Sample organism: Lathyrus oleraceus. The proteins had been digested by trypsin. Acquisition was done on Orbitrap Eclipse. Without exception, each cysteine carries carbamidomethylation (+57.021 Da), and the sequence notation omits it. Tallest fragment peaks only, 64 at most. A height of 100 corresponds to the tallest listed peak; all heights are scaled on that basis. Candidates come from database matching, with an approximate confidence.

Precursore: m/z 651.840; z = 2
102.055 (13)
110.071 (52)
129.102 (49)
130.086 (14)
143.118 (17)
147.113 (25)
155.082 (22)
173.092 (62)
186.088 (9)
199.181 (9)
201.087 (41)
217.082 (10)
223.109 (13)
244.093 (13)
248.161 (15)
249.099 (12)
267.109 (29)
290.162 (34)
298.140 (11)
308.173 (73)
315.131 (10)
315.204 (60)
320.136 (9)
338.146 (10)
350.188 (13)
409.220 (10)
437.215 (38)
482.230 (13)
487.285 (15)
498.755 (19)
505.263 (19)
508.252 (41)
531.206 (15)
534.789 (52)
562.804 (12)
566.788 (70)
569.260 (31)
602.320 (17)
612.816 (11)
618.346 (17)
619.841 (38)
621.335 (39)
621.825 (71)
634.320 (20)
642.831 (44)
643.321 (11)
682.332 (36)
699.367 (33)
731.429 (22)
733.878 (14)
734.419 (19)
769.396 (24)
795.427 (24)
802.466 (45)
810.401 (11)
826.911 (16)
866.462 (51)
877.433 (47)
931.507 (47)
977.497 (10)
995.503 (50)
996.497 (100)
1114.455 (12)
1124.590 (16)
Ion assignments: y1 (147.113), y2 (248.161), y4 (482.230), y5 (569.260), y7 (795.427), y8 (866.462), y9 (995.503), y10(2+) (566.788), b3 (308.173), b4 (437.215), b5 (508.252), b6 (621.335), b7 (734.419), y1-H2O (129.102), y1-NH3 (130.086), y5-CH4SO (505.263), y6-CH4SO (618.346), y7-CH4SO (731.429), y8-CH4SO (802.466), y9-CH4SO (931.507), y9-H2O (977.497), y10-CH4SO(2+) (534.789), b3-H2O (290.162), a2 (143.118), a4 (409.220), p-CH4SO(2+) (619.841), p-H2O(2+) (642.831), p-NH3(2+) (643.321), internal-HEA-H2O (320.136), internal-HEA (338.146), imm. E (102.055), imm. H (110.071)
Best hit: GIHEALISSM[Oxidation]TK
Confidence: 99%
Modified residues: oxidation on M10; Elemental formula: C55H95N15O19S; Calculated monoisotopic mass: 1301.6649 Da; Intensity explained: 56%; Source protein: Uncharacterized protein (KIW84_071393, A0A9D4VKF0); Species: Pisum sativum; Observed mass: 1301.665 Da